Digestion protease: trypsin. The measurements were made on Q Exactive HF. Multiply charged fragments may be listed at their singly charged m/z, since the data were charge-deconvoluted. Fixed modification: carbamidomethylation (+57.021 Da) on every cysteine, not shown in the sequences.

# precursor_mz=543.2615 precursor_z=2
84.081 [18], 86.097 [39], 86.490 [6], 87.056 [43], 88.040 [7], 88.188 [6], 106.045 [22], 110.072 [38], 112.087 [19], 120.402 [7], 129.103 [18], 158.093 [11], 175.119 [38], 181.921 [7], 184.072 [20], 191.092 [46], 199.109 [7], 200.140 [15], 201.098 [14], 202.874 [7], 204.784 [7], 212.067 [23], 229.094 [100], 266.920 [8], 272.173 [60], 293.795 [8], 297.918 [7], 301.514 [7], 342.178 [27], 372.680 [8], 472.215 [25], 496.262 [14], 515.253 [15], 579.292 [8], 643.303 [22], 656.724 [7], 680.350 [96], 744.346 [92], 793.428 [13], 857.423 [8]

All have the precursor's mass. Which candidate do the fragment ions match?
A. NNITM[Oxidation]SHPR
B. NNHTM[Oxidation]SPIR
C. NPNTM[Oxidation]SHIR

It is A, NNITM[Oxidation]SHPR. Matches among the b and y ions: 9 for A, 3 for B and 1 for C.

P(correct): 99%
Peak labels: 229.094: b2; 680.350: y6-CH4SO; 744.346: y6; 272.173: y2; 87.056: a1; 86.097: Imm-L/I; 110.072: Imm-H; 175.119: y1; 342.178: b3; 212.067: b2-NH3; 643.303: y5; 112.087: Imm-R-NH3; 496.262: y4; 201.098: a2; 793.428: y7-CH4SO; 158.093: y1-NH3; 857.423: y7; 372.680: y6++